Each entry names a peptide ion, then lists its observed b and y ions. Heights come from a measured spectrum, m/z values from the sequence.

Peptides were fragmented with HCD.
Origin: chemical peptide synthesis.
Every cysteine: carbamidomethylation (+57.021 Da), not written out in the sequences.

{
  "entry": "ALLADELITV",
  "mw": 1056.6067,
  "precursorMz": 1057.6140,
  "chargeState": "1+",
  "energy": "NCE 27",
  "mz": [185.128, 219.134, 298.213, 369.250, 484.277, 613.319, 726.403, 839.487, 940.535],
  "intensity": [6.0, 3.0, 18.0, 10.0, 12.0, 100.0, 98.0, 19.0, 8.0],
  "ann": ["b2", "y2", "b3", "b4", "b5", "b6", "b7", "b8", "b9"]
}

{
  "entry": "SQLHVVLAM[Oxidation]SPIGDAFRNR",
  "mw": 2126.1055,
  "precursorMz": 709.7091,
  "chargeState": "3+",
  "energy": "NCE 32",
  "mz": [175.119, 216.098, 289.162, 329.182, 332.188, 332.692, 424.753, 466.241, 523.281, 565.309, 566.797, 663.369, 664.378, 675.833, 732.375, 732.879, 777.462, 781.909, 831.443, 835.417, 899.973, 956.515],
  "intensity": [23.6, 78.2, 3.6, 12.7, 38.2, 14.6, 3.6, 63.6, 12.7, 38.2, 10.9, 23.6, 27.3, 20.0, 29.1, 32.7, 10.9, 100.0, 70.9, 3.6, 43.6, 10.9],
  "ann": ["y1", "b2", "y2", "b3", "y5(2+)", "b6(2+)", "b8(2+)", "b4", "y9(2+)", "b5", "y10(2+)", "y5", "b6", "y12(2+)", "y13(2+)", "b14(2+)", "b7", "y14(2+)", "y15(2+)", "y7", "y16(2+)", "y17(2+)"]
}

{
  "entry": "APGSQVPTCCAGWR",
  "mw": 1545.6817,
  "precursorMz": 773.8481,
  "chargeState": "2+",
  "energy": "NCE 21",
  "mz": [169.097, 175.119, 313.151, 418.220, 441.209, 489.257, 504.213, 540.278, 649.287, 661.292, 689.803, 738.330, 809.318, 910.366, 1007.419, 1106.487, 1186.498, 1234.546, 1372.577, 1378.599],
  "intensity": [3.0, 5.0, 4.0, 3.0, 10.0, 2.0, 2.0, 56.0, 2.0, 2.0, 4.0, 20.0, 2.0, 3.0, 100.0, 16.0, 2.0, 4.0, 2.0, 5.0],
  "ann": ["b2", "y1", "b4", "y3", "b5", "y4", "y8(2+)", "b6", "y5", "y11(2+)", "y12(2+)", "y13(2+)", "y6", "y7", "y8", "y9", "b12", "y10", "b13", "y12"]
}

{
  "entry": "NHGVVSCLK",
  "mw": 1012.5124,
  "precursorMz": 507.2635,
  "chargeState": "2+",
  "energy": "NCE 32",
  "mz": [147.113, 252.109, 260.197, 309.131, 408.199, 420.228, 450.242, 507.267, 594.299, 606.328, 705.396, 754.330, 762.418, 867.414],
  "intensity": [21.0, 82.0, 10.0, 16.0, 12.0, 10.0, 58.0, 92.0, 4.0, 27.0, 16.0, 7.0, 100.0, 3.0],
  "ann": ["y1", "b2", "y2", "b3", "b4", "y3", "y8(2+)", "b5", "b6", "y5", "y6", "b7", "y7", "b8"]
}

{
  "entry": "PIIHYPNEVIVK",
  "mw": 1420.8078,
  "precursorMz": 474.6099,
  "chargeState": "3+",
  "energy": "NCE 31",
  "mz": [147.113, 211.144, 231.147, 246.181, 312.679, 324.228, 359.265, 399.740, 418.227, 458.334, 461.287, 481.271, 482.748, 532.282, 549.801, 587.376, 606.343, 624.350, 662.885, 701.419, 798.472, 835.446, 961.535, 964.489, 1063.557, 1098.594, 1176.641],
  "intensity": [77.0, 26.0, 21.0, 37.0, 17.0, 15.0, 19.0, 92.0, 16.0, 17.0, 100.0, 14.0, 68.0, 22.0, 36.0, 16.0, 23.0, 44.0, 19.0, 28.0, 92.0, 5.0, 24.0, 27.0, 19.0, 4.0, 4.0],
  "ann": ["y1", "b2", "b4(2+)", "y2", "b5(2+)", "b3", "y3", "y7(2+)", "b7(2+)", "y4", "b4", "y8(2+)", "b8(2+)", "b9(2+)", "y9(2+)", "y5", "y10(2+)", "b5", "y11(2+)", "y6", "y7", "b7", "y8", "b8", "b9", "y9", "b10"]
}

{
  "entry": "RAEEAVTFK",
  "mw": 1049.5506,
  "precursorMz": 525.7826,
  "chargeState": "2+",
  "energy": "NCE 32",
  "mz": [147.113, 228.146, 279.138, 294.181, 328.672, 357.188, 379.196, 395.229, 486.231, 494.297, 557.268, 565.334, 656.336, 694.377, 757.384, 823.420, 894.457, 904.452],
  "intensity": [72.0, 2.0, 3.0, 68.0, 2.0, 6.0, 18.0, 36.0, 17.0, 5.0, 43.0, 5.0, 83.0, 4.0, 100.0, 2.0, 5.0, 48.0],
  "ann": ["y1", "b2", "b5(2+)", "y2", "b6(2+)", "b3", "b7(2+)", "y3", "b4", "y4", "b5", "y5", "b6", "y6", "b7", "y7", "y8", "b8"]
}

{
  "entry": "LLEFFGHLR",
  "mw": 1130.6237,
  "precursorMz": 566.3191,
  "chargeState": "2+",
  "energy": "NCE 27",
  "mz": [175.119, 227.175, 288.203, 315.180, 356.218, 388.714, 425.262, 453.235, 482.283, 503.286, 509.777, 629.352, 650.355, 776.420, 844.435, 905.463, 957.519, 1018.547],
  "intensity": [7.0, 49.0, 6.0, 1.0, 22.0, 8.0, 5.0, 35.0, 29.0, 5.0, 34.0, 36.0, 1.0, 52.0, 3.0, 100.0, 3.0, 9.0],
  "ann": ["y1", "b2", "y2", "y5(2+)", "b3", "y6(2+)", "y3", "y7(2+)", "y4", "b4", "y8(2+)", "y5", "b5", "y6", "b7", "y7", "b8", "y8"]
}

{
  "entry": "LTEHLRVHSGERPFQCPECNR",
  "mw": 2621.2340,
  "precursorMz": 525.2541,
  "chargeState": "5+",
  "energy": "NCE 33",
  "mz": [175.119, 215.139, 225.100, 289.162, 338.148, 375.716, 418.163, 425.251, 449.193, 472.588, 481.241, 493.780, 504.939, 537.296, 553.962, 578.235, 596.648, 630.328, 649.992, 675.288, 676.979, 708.379, 714.674, 760.360, 775.335, 803.375, 818.851, 830.439, 835.319, 849.494, 887.381, 894.469, 936.915],
  "intensity": [15.0, 14.0, 3.0, 16.0, 25.0, 4.0, 3.0, 2.0, 100.0, 2.0, 4.0, 11.0, 2.0, 3.0, 19.0, 32.0, 70.0, 4.0, 24.0, 69.0, 3.0, 3.0, 19.0, 23.0, 7.0, 7.0, 12.0, 7.0, 2.0, 2.0, 2.0, 13.0, 1.0],
  "ann": ["y1", "b2", "y3(2+)", "y2", "y5(2+)", "b6(2+)", "y6(2+)", "b7(2+)", "y3", "b12(3+)", "b4", "b8(2+)", "b13(3+)", "b9(2+)", "b14(3+)", "y4", "b15(3+)", "b11(2+)", "b16(3+)", "y5", "y16(3+)", "b12(2+)", "y17(3+)", "y18(3+)", "y12(2+)", "y19(3+)", "y13(2+)", "b14(2+)", "y6", "b7", "y14(2+)", "b15(2+)", "y15(2+)"]
}

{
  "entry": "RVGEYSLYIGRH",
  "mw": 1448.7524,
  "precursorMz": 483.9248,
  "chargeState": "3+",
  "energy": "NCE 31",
  "mz": [156.077, 241.645, 312.178, 313.198, 323.177, 346.672, 369.199, 379.719, 403.214, 423.235, 442.241, 482.283, 484.745, 605.304, 645.347, 647.849, 692.336, 758.431, 805.420, 845.463, 968.484],
  "intensity": [52.0, 15.0, 3.0, 1.0, 23.0, 9.0, 83.0, 6.0, 2.0, 3.0, 33.0, 99.0, 1.0, 34.0, 100.0, 7.0, 76.0, 15.0, 64.0, 5.0, 23.0],
  "ann": ["y1", "y4(2+)", "y2", "b3", "y5(2+)", "b6(2+)", "y3", "y6(2+)", "b7(2+)", "y7(2+)", "b4", "y4", "b8(2+)", "b5", "y5", "b11(2+)", "b6", "y6", "b7", "y7", "b8"]
}

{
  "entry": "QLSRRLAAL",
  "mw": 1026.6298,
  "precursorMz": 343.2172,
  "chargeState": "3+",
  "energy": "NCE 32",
  "mz": [132.102, 203.139, 321.196, 377.738, 393.751, 413.256, 448.775, 450.293, 485.283, 543.361],
  "intensity": [100.0, 21.4, 14.3, 10.7, 67.9, 21.4, 17.9, 39.3, 10.7, 3.6],
  "ann": ["y1", "y2", "b5(2+)", "b6(2+)", "y7(2+)", "b7(2+)", "b8(2+)", "y8(2+)", "b4", "y5"]
}

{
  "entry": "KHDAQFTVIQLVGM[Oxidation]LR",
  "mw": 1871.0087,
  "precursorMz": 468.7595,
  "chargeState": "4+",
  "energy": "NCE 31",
  "mz": [175.119, 288.203, 296.168, 414.704, 435.238, 464.238, 492.260, 520.780, 573.339, 580.284, 584.809, 591.328, 641.351, 704.412, 727.352, 828.400, 832.471, 927.468, 1040.552, 1168.611],
  "intensity": [5.0, 4.0, 10.0, 15.0, 4.0, 49.0, 100.0, 27.0, 1.0, 3.0, 28.0, 54.0, 5.0, 25.0, 4.0, 12.0, 4.0, 41.0, 11.0, 6.0],
  "ann": ["y1", "y2", "y5(2+)", "b7(2+)", "y3", "b8(2+)", "y4", "b9(2+)", "y10(2+)", "b5", "b10(2+)", "y5", "b11(2+)", "y6", "b6", "b7", "y7", "b8", "b9", "b10"]
}

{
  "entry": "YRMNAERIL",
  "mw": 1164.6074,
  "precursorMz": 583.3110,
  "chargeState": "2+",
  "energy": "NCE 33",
  "mz": [320.172, 401.287, 461.222, 601.367, 636.292, 715.410, 765.335, 846.450],
  "intensity": [14.3, 28.6, 100.0, 14.3, 28.6, 28.6, 42.8, 85.7],
  "ann": ["b2", "y3", "b7(2+)", "y5", "b5", "y6", "b6", "y7"]
}